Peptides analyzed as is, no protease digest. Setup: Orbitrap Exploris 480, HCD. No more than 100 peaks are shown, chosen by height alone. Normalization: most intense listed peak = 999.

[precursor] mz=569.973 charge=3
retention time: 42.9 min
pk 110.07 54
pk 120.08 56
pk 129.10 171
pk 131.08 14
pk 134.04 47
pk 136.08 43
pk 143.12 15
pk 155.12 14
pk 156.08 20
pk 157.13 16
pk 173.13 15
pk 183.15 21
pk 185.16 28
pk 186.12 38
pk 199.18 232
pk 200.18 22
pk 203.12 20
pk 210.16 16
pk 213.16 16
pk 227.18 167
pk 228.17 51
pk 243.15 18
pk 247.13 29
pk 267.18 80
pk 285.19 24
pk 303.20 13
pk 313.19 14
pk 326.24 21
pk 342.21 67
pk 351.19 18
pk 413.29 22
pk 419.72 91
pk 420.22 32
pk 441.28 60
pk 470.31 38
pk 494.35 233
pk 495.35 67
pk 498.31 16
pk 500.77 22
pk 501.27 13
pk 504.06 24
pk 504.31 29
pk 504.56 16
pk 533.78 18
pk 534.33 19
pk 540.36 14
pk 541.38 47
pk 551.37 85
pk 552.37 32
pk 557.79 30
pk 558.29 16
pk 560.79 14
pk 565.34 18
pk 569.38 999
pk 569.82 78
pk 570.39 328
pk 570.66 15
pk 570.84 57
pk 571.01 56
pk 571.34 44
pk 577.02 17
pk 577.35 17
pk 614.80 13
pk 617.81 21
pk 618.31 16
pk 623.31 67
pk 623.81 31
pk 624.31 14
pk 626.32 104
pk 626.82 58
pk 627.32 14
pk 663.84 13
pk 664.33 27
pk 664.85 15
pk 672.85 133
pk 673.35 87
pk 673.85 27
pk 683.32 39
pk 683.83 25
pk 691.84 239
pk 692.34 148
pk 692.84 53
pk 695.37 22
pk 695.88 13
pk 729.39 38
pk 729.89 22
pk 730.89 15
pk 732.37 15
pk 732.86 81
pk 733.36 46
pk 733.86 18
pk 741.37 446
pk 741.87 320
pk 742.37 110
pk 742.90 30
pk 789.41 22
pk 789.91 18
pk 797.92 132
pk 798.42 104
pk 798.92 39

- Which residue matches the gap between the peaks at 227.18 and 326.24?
  It works out to 99.06, which fits valine (V) (residue mass 99.07).

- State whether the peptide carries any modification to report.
  Modifications to report: none.

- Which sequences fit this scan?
  1. ILVMNALDNRAARNH (very high)

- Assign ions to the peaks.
  741.37 y13++, 741.87 y13++ isotope, 691.84 y12++, 199.18 a2, 227.18 b2, 692.34 y12++ isotope, 797.92 y14++, 742.37 y13++ 2nd isotope, 626.32 y11++, 798.42 y14++ isotope, 419.72 y7++, 732.86 y13-NH3++, 626.82 y11++ isotope, 110.07 H immonium, 692.84 y12++ 2nd isotope, 733.36 y13-NH3++ isotope, 798.92 y14++ 2nd isotope, 683.32 y12-NH3++, 420.22 y7++ isotope, 185.16 int(LV-CO), 683.83 y12-NH3++ isotope, 789.41 y14-NH3++, 200.18 a2 isotope, 617.81 y11-NH3++, 326.24 b3, 156.08 y1, 733.86 y13-NH3++ 2nd isotope, 533.78 y9++, 789.91 y14-NH3++ isotope, 618.31 y11-NH3++ isotope, 213.16 int(LV), 732.37 y13-H2O++, 627.32 y11++ 2nd isotope

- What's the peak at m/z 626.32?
  The identity of the m/z 626.32 peak is y11++: the last 11 residues (NALDNRAARNH), charge 2+.